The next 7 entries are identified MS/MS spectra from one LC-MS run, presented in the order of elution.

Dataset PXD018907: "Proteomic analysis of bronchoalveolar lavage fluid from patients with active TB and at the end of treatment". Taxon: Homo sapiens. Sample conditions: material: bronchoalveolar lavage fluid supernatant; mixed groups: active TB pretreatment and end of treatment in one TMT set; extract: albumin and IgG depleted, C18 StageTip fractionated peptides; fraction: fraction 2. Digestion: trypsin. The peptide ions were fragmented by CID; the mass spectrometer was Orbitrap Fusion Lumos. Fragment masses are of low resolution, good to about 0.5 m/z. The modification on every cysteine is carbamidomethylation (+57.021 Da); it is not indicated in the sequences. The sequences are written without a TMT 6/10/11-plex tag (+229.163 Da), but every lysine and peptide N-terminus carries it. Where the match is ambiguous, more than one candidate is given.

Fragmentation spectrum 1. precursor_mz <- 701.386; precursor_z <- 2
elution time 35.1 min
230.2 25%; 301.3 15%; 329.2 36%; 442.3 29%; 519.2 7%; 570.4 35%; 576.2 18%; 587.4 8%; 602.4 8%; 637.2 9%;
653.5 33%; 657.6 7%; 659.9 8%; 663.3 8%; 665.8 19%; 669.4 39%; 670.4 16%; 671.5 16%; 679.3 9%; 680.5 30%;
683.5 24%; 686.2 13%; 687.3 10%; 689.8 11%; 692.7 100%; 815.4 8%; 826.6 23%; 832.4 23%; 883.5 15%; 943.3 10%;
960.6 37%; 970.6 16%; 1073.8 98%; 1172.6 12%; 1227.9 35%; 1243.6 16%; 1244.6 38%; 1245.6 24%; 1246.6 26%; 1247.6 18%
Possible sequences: {"VLQQQGSQER": "99%"}
Identified fragments:
230.2 25% "unknown"; 301.3 15% "a1+"; 329.2 36% "b1+"; 442.3 29% "b2+"; 519.2 7% "y4+"; 570.4 35% "b3+"; 576.2 18% "y5+"; 587.4 8% "unknown"; 602.4 8% "unknown"; 637.2 9% "unknown";
653.5 33% "unknown"; 657.6 7% "unknown"; 659.9 8% "unknown"; 663.3 8% "unknown"; 665.8 19% "unknown"; 669.4 39% "unknown"; 670.4 16% "unknown"; 671.5 16% "unknown"; 679.3 9% "unknown"; 680.5 30% "b4-H2O+";
683.5 24% "unknown"; 686.2 13% "unknown"; 687.3 10% "unknown"; 689.8 11% "unknown"; 692.7 100% "precursor-H2O++"; 815.4 8% "y7-NH3+"; 826.6 23% "b5+"; 832.4 23% "y7+"; 883.5 15% "b6+"; 943.3 10% "unknown";
960.6 37% "y8+"; 970.6 16% "b7+"; 1073.8 98% "y9+"; 1172.6 12% "unknown"; 1227.9 35% "unknown"; 1243.6 16% "unknown"; 1244.6 38% "unknown"; 1245.6 24% "unknown"; 1246.6 26% "unknown"; 1247.6 18% "unknown"

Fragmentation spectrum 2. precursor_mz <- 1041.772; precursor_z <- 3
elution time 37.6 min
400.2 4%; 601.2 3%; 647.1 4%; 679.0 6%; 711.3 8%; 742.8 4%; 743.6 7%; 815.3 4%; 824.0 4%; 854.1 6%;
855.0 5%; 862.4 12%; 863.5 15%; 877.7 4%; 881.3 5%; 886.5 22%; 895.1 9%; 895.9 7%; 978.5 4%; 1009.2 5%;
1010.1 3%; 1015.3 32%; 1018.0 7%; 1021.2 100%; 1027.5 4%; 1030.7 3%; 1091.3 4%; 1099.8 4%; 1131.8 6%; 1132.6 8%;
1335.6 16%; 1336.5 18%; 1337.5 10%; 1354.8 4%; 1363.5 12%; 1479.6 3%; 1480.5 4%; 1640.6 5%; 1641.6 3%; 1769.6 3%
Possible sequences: {"TCPLNM(ox)QHQECGSPCTDTCSNPQR": "90%"}
Identified fragments:
400.2 4% "y3+"; 601.2 3% "y5+"; 647.1 4% "unknown"; 679.0 6% "unknown"; 711.3 8% "unknown"; 742.8 4% "b10++"; 743.6 7% "unknown"; 815.3 4% "b5+"; 824.0 4% "unknown"; 854.1 6% "unknown";
855.0 5% "unknown"; 862.4 12% "y7+"; 863.5 15% "unknown"; 877.7 4% "unknown"; 881.3 5% "unknown"; 886.5 22% "unknown"; 895.1 9% "b13++"; 895.9 7% "unknown"; 978.5 4% "unknown"; 1009.2 5% "unknown";
1010.1 3% "unknown"; 1015.3 32% "b15-NH3++"; 1018.0 7% "unknown"; 1021.2 100% "unknown"; 1027.5 4% "unknown"; 1030.7 3% "unknown"; 1091.3 4% "unknown"; 1099.8 4% "unknown"; 1131.8 6% "b17++"; 1132.6 8% "unknown";
1335.6 16% "y11+"; 1336.5 18% "unknown"; 1337.5 10% "unknown"; 1354.8 4% "unknown"; 1363.5 12% "unknown"; 1479.6 3% "y13+"; 1480.5 4% "y13+ isotope"; 1640.6 5% "unknown"; 1641.6 3% "unknown"; 1769.6 3% "unknown"

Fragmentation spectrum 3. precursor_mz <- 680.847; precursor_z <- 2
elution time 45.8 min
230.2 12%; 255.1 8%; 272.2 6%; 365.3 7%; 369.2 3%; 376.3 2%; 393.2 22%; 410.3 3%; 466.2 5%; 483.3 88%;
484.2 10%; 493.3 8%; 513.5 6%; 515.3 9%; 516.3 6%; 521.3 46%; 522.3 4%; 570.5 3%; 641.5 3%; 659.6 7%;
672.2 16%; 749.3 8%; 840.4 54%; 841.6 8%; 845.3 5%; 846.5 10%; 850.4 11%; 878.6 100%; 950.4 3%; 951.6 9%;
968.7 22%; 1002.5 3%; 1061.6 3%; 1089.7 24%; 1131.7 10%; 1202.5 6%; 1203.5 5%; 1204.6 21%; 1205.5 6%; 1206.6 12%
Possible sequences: {"YQPMEPNPR": "99%"}
Identified fragments:
230.2 12% "unknown"; 255.1 8% "y2-NH3+"; 272.2 6% "y2+"; 365.3 7% "a1+"; 369.2 3% "y3-NH3+"; 376.3 2% "unknown"; 393.2 22% "b1+"; 410.3 3% "unknown"; 466.2 5% "y4-NH3+"; 483.3 88% "y4+";
484.2 10% "y4+ isotope"; 493.3 8% "a2+"; 513.5 6% "unknown"; 515.3 9% "unknown"; 516.3 6% "unknown"; 521.3 46% "b2+"; 522.3 4% "b2+ isotope"; 570.5 3% "unknown"; 641.5 3% "unknown"; 659.6 7% "unknown";
672.2 16% "precursor-H2O++"; 749.3 8% "b4+"; 840.4 54% "y7+"; 841.6 8% "unknown"; 845.3 5% "unknown"; 846.5 10% "unknown"; 850.4 11% "a5+"; 878.6 100% "b5+"; 950.4 3% "y8-H2O+"; 951.6 9% "unknown";
968.7 22% "y8+"; 1002.5 3% "unknown"; 1061.6 3% "a7+"; 1089.7 24% "b7+"; 1131.7 10% "unknown"; 1202.5 6% "unknown"; 1203.5 5% "unknown"; 1204.6 21% "unknown"; 1205.5 6% "unknown"; 1206.6 12% "unknown"

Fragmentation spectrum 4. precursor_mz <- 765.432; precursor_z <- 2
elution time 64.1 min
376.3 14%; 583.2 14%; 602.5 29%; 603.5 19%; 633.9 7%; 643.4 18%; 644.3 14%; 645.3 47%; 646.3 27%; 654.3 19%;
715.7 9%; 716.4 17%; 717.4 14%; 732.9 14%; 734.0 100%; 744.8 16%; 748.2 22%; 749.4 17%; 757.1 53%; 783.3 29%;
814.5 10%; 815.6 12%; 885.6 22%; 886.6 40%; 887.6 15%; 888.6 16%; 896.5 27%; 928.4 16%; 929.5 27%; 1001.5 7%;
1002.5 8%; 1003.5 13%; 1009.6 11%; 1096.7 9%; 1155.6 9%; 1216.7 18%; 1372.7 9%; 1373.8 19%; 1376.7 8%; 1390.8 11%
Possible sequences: {"NGEDAPDLLK": "99%"}
Identified fragments:
376.3 14% "y1+"; 583.2 14% "unknown"; 602.5 29% "y3+"; 603.5 19% "unknown"; 633.9 7% "unknown"; 643.4 18% "unknown"; 644.3 14% "unknown"; 645.3 47% "b4+"; 646.3 27% "unknown"; 654.3 19% "unknown";
715.7 9% "unknown"; 716.4 17% "b5+"; 717.4 14% "y4+"; 732.9 14% "unknown"; 734.0 100% "unknown"; 744.8 16% "unknown"; 748.2 22% "unknown"; 749.4 17% "unknown"; 757.1 53% "unknown"; 783.3 29% "unknown";
814.5 10% "y5+"; 815.6 12% "unknown"; 885.6 22% "y6+"; 886.6 40% "unknown"; 887.6 15% "unknown"; 888.6 16% "unknown"; 896.5 27% "unknown"; 928.4 16% "b7+"; 929.5 27% "unknown"; 1001.5 7% "unknown";
1002.5 8% "unknown"; 1003.5 13% "unknown"; 1009.6 11% "unknown"; 1096.7 9% "unknown"; 1155.6 9% "unknown"; 1216.7 18% "unknown"; 1372.7 9% "unknown"; 1373.8 19% "unknown"; 1376.7 8% "unknown"; 1390.8 11% "unknown"

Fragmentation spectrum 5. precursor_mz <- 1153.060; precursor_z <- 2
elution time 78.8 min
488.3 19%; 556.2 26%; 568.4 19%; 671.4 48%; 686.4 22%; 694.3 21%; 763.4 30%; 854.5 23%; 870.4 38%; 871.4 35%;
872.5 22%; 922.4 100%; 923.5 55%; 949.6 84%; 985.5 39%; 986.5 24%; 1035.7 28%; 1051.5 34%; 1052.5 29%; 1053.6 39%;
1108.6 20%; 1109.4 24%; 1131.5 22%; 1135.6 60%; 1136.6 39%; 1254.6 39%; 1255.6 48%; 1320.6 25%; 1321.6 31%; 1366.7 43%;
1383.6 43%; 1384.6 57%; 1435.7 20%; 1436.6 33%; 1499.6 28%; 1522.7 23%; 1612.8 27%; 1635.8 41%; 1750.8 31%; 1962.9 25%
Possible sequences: {"ESTFLDEGPDDEQEVPLR": "90%"}
Identified fragments:
488.3 19% "unknown"; 556.2 26% "unknown"; 568.4 19% "unknown"; 671.4 48% "unknown"; 686.4 22% "unknown"; 694.3 21% "b4+"; 763.4 30% "unknown"; 854.5 23% "unknown"; 870.4 38% "y7+"; 871.4 35% "unknown";
872.5 22% "unknown"; 922.4 100% "b6+"; 923.5 55% "b6+ isotope"; 949.6 84% "unknown"; 985.5 39% "y8+"; 986.5 24% "y8+ isotope"; 1035.7 28% "unknown"; 1051.5 34% "b7+"; 1052.5 29% "unknown"; 1053.6 39% "unknown";
1108.6 20% "b8+"; 1109.4 24% "unknown"; 1131.5 22% "unknown"; 1135.6 60% "unknown"; 1136.6 39% "unknown"; 1254.6 39% "y11+"; 1255.6 48% "unknown"; 1320.6 25% "b10+"; 1321.6 31% "unknown"; 1366.7 43% "unknown";
1383.6 43% "y12+"; 1384.6 57% "unknown"; 1435.7 20% "b11+"; 1436.6 33% "unknown"; 1499.6 28% "unknown"; 1522.7 23% "unknown"; 1612.8 27% "unknown"; 1635.8 41% "unknown"; 1750.8 31% "unknown"; 1962.9 25% "unknown"

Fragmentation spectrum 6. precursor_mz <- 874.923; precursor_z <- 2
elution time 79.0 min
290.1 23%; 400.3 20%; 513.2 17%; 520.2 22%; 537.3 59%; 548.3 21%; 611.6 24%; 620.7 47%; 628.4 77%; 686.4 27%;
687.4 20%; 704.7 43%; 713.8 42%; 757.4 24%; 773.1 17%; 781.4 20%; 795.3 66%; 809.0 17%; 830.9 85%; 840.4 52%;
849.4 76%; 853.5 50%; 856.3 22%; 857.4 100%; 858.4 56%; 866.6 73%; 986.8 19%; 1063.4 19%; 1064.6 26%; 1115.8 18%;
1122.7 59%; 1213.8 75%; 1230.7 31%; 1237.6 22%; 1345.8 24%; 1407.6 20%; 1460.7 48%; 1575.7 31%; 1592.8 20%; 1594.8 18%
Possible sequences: {"LTLEGLEEDDDDR": "90%"}
Identified fragments:
290.1 23% "y2+"; 400.3 20% "unknown"; 513.2 17% "unknown"; 520.2 22% "y4+"; 537.3 59% "unknown"; 548.3 21% "unknown"; 611.6 24% "unknown"; 620.7 47% "unknown"; 628.4 77% "unknown"; 686.4 27% "b4+";
687.4 20% "unknown"; 704.7 43% "unknown"; 713.8 42% "unknown"; 757.4 24% "unknown"; 773.1 17% "unknown"; 781.4 20% "unknown"; 795.3 66% "unknown"; 809.0 17% "unknown"; 830.9 85% "unknown"; 840.4 52% "unknown";
849.4 76% "unknown"; 853.5 50% "unknown"; 856.3 22% "b6+"; 857.4 100% "unknown"; 858.4 56% "unknown"; 866.6 73% "unknown"; 986.8 19% "unknown"; 1063.4 19% "y9+"; 1064.6 26% "unknown"; 1115.8 18% "unknown";
1122.7 59% "unknown"; 1213.8 75% "unknown"; 1230.7 31% "unknown"; 1237.6 22% "unknown"; 1345.8 24% "unknown"; 1407.6 20% "unknown"; 1460.7 48% "unknown"; 1575.7 31% "unknown"; 1592.8 20% "unknown"; 1594.8 18% "unknown"

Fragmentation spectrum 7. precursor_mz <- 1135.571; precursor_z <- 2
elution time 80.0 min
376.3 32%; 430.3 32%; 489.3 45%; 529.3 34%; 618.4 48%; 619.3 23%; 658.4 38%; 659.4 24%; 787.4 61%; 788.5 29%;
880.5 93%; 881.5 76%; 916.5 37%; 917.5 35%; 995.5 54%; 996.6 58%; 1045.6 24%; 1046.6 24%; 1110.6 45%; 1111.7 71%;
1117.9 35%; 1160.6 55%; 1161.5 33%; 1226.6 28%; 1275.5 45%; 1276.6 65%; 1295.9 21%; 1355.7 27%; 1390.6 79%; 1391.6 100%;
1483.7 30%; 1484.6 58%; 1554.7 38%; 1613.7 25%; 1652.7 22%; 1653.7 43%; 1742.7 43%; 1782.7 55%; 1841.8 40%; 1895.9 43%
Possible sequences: {"SIVEEEEDDDYVELK": "99%"}
Identified fragments:
376.3 32% "y1+"; 430.3 32% "b2+"; 489.3 45% "y2+"; 529.3 34% "b3+"; 618.4 48% "y3+"; 619.3 23% "y3+ isotope"; 658.4 38% "b4+"; 659.4 24% "unknown"; 787.4 61% "b5+"; 788.5 29% "b5+ isotope";
880.5 93% "y5+"; 881.5 76% "unknown"; 916.5 37% "b6+"; 917.5 35% "unknown"; 995.5 54% "y6+"; 996.6 58% "unknown"; 1045.6 24% "b7+"; 1046.6 24% "unknown"; 1110.6 45% "y7+"; 1111.7 71% "unknown";
1117.9 35% "unknown"; 1160.6 55% "b8+"; 1161.5 33% "b8+ isotope"; 1226.6 28% "unknown"; 1275.5 45% "b9+"; 1276.6 65% "unknown"; 1295.9 21% "unknown"; 1355.7 27% "unknown"; 1390.6 79% "b10+"; 1391.6 100% "unknown";
1483.7 30% "y10+"; 1484.6 58% "unknown"; 1554.7 38% "unknown"; 1613.7 25% "unknown"; 1652.7 22% "b12+"; 1653.7 43% "unknown"; 1742.7 43% "unknown"; 1782.7 55% "unknown"; 1841.8 40% "unknown"; 1895.9 43% "unknown"